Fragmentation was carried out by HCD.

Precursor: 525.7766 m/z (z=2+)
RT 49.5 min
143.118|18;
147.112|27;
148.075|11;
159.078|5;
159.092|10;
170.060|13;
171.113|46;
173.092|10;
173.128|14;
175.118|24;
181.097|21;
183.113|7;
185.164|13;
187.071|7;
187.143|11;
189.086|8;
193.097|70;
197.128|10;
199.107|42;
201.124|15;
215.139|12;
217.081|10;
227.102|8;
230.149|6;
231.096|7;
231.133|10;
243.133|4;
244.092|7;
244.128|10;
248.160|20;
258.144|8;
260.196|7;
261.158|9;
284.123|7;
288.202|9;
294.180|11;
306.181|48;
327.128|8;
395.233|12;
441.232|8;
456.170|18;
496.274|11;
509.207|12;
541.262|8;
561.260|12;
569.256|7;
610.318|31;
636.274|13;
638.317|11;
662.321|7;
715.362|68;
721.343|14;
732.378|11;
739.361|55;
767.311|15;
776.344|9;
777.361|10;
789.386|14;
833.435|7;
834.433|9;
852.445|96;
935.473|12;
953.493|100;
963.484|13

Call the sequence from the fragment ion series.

The neutral mass calculated from the precursor m/z 525.7766 and charge 2+ is 1049.539 Da.

y ladder, starting at 19.018 for water plus a proton, read from the C-terminus:
y1 147.112: +128.094 = K
y2 248.160: +101.048 = T
y3 395.233: +147.073 = F
y4 496.274: +101.041 = T
y5 610.318: +114.044 = N
y6 739.361: +129.043 = E
y7 852.445: +113.084 = L/I
y8 953.493: +101.048 = T
Spacing between the final y ion and MH+: 97.05 = P

From a start of one proton (1.007), the b ions read from the N-terminal end:
b2 199.107: +198.100 = possibly P + T (order not shown)
b4 441.232: +242.125 = possibly E + L/I, or K + N (order not shown)

PTIENTFTK is the matched peptide, and its calculated mass is 1049.539 Da. Telling L from I takes more than these masses.

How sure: 0.99
Identified fragments:
147.112 y1
171.113 a2
181.097 b2-H2O
187.143 int(TI-CO)
197.128 int(TI-H2O)
199.107 b2
215.139 int(TI)
230.149 y2-H2O
231.133 y2-NH3
243.133 int(IE)
244.092 int(EN)
248.160 y2
294.180 b3-H2O
395.233 y3
441.232 b4
496.274 y4
610.318 y5
638.317 b6-H2O
739.361 y6
834.433 y7-H2O
852.445 y7
935.473 y8-H2O
953.493 y8